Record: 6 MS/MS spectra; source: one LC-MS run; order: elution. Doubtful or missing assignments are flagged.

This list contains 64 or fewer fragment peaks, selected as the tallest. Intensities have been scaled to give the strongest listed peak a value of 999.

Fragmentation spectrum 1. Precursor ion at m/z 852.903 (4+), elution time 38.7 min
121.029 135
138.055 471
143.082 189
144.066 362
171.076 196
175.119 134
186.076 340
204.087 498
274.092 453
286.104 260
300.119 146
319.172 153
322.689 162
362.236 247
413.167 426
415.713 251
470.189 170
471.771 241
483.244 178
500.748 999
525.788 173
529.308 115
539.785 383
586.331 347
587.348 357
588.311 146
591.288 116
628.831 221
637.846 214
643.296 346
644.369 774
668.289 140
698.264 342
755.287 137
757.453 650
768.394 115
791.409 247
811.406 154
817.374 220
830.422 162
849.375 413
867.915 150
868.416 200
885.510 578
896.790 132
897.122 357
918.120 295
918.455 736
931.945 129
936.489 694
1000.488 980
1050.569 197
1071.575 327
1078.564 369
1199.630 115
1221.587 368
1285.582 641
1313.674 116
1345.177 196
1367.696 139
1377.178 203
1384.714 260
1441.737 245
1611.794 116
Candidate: (+304.21)-RQEC(+57.02)SIPVC(+57.02)GQDQVTVAM(+15.99)TPR and O-linked sugar of composition HexNAc1Hex1NeuAc1 (+656.228 Da), position not fixed by the fragments (0.90)
Fragment annotation: y_1 175.119 | y_5 591.288 | y_7 791.409 | b_5++ 483.244 | b_6 1078.564 | b_6++ 539.785 | b_7++ 588.311 | b_8++ 637.846 | b_12++ 867.915 | b_13++ 931.945 | a_6 1050.569 | HexNAc fragment 138.055 | HexNAc fragment 144.066 | HexNAc-H2O 186.076 | HexNAc 204.087 | NeuAc-H2O 274.092 | Y0+++ 918.120 | b_12++ isotope 868.416 | Y0+++ isotope 918.455

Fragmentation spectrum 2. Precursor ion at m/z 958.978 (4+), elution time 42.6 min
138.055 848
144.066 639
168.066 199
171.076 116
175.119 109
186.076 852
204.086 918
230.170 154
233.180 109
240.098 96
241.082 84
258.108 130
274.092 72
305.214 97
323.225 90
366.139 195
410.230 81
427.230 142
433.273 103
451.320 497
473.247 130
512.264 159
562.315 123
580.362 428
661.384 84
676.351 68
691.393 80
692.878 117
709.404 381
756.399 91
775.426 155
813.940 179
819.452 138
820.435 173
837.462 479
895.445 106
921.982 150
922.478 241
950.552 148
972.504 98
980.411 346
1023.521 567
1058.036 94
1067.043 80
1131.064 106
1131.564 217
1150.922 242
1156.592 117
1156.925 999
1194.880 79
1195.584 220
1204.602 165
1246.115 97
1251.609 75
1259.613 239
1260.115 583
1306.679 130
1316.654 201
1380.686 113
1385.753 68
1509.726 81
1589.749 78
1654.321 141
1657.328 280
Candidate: (+304.21)-QEVNPVRQEIESETTSEEQIQEEK(+304.21) with O-linked sugar of composition HexNAc1Hex1 (+365.132 Da) (unlocalised) (0.90)
Fragment annotation: y_1 451.320 | y_2 580.362 | y_3 709.404 | y_4 837.462 | y_5 950.552 | b_1 433.273 | b_2 562.315 | b_3 661.384 | b_4 775.426 | b_9++ 692.878 | b_11++ 813.940 | b_13++ 921.982 | b_14++ 972.504 | b_17++ 1131.064 | b_18++ 1195.584 | b_19++ 1259.613 | y_3-H2O 691.393 | y_4-H2O 819.452 | y_4-NH3 820.435 | y_4-H2O++ 410.230 | y_23-NH3++ 1509.726 | b_16-NH3++ 1058.036 | HexNAc fragment 138.055 | HexNAc fragment 144.066 | HexNAc-2H2O 168.066 | HexNAc-H2O 186.076 | HexNAc 204.086 | HexHexNAc 366.139 | Y0+++ 1156.592 | internal QE-H2O 240.098 | internal QE 258.108 | cleaved tag 305.214 | b_13++ isotope 922.478 | b_17++ isotope 1131.564 | b_19++ isotope 1260.115

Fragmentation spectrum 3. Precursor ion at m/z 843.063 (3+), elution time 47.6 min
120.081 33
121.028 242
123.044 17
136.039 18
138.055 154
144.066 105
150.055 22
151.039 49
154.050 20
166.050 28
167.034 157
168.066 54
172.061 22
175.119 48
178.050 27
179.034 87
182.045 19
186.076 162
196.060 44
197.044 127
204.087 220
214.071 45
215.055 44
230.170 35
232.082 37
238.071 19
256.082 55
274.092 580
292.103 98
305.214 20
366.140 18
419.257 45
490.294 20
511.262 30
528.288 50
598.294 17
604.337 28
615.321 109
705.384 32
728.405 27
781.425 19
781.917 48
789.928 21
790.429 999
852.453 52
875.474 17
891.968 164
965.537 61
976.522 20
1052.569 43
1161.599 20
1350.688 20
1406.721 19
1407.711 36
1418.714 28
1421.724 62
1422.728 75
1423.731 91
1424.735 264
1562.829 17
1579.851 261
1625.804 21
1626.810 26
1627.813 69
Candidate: (+304.21)-NANTFISPQQR plus O-linked sugar of composition HexNAc1Hex1NeuAc2 (+947.323 Da), site not determined (0.90)
Fragment annotation: y_1 175.119 | y_4 528.288 | y_5 615.321 | y_6 728.405 | y_7 875.474 | y_8 976.522 | y_10 1161.599 | b_1 419.257 | b_2 490.294 | b_3 604.337 | b_4 705.384 | b_5 852.453 | b_6 965.537 | b_7 1052.569 | y_4-NH3 511.262 | y_5-NH3 598.294 | HexNAc fragment 138.055 | HexNAc fragment 144.066 | HexNAc-2H2O 168.066 | HexNAc-H2O 186.076 | HexNAc 204.087 | NeuAc-H2O 274.092 | NeuAc 292.103 | HexHexNAc 366.140 | Y0++ 790.429 | Y1++ 891.968 | Y0 1579.851 | F immonium 120.081 | cleaved tag 305.214

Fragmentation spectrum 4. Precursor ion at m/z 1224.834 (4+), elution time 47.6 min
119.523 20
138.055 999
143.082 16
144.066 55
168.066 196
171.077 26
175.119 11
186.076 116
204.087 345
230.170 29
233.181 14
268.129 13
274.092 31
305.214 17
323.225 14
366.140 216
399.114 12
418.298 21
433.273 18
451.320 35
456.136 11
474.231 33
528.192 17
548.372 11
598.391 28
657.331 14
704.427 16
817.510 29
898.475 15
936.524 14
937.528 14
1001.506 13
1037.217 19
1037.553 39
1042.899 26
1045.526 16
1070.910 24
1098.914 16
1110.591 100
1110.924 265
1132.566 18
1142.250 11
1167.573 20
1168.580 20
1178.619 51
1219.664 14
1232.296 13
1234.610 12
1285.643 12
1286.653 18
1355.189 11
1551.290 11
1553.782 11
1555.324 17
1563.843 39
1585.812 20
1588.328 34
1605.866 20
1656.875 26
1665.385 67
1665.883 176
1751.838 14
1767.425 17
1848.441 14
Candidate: (+304.21)-LTQGIC(+57.02)LEQNK(+304.21)TSSC(+57.02)AEFK(+304.21) plus an N-glycan near 1769 Da; its composition is open, taking the precursor as the M+1 isotope peak (0.90)
Fragment annotation: y_1 451.320 | y_2 598.391 | y_6 1045.526 | y_7 1132.566 | y_9 1665.883 | y_18++ 1355.189 | b_1 418.298 | b_4 704.427 | b_5 817.510 | b_8 1219.664 | HexNAc fragment 138.055 | HexNAc fragment 144.066 | HexNAc-2H2O 168.066 | HexNAc-H2O 186.076 | HexNAc 204.087 | HexHexNAc 366.140 | Hex2HexNAc 528.192 | Y0+++ 1042.899 | Y1+++ 1110.591 | Y3+++ 1232.296 | Y0++ 1563.843 | Y1++ 1665.385 | cleaved tag 305.214 | Y1+++ isotope 1110.924

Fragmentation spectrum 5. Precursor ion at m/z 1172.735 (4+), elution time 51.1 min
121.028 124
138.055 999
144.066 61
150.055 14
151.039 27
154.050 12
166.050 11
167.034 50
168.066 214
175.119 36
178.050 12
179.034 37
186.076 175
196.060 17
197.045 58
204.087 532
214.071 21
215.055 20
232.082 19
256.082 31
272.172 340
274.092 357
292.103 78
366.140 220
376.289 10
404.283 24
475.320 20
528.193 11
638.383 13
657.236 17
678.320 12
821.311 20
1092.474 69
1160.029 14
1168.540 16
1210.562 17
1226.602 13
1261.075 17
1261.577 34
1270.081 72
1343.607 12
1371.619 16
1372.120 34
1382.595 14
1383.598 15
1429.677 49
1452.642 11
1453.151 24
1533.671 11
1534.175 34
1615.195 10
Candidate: unknown

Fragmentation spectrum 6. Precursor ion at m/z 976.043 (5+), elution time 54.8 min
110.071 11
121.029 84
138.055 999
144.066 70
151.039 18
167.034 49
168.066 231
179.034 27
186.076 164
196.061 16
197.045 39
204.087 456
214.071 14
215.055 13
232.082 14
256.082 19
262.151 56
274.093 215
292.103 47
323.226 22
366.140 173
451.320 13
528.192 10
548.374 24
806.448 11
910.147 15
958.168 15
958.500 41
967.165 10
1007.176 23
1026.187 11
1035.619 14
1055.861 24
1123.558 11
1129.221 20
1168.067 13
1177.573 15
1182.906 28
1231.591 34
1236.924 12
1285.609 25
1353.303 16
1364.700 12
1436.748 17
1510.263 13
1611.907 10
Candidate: no peptide assigned

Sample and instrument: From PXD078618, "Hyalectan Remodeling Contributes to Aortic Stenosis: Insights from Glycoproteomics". Taxonomy: Homo sapiens. Glycoproteomic profiling of human aortic valve leaflets to study extracellular matrix and proteoglycan (hyalectan) remodeling in calcific aortic valve disease. Control valves from transplant donors were compared with noncalcified and calcified regions of diseased valves, multiplexed by TMTpro labelling with a pooled reference channel. The sample: material: aortic valve leaflet; extract: guanidine HCl extract, glycopeptide enriched (HILIC-Z); multiplexed groups: control valve, noncalcified and calcified regions of diseased valve, pooled reference. Enzyme used for proteolysis: trypsin. Peptides were fragmented with HCD and the spectra were recorded on Orbitrap Ascend.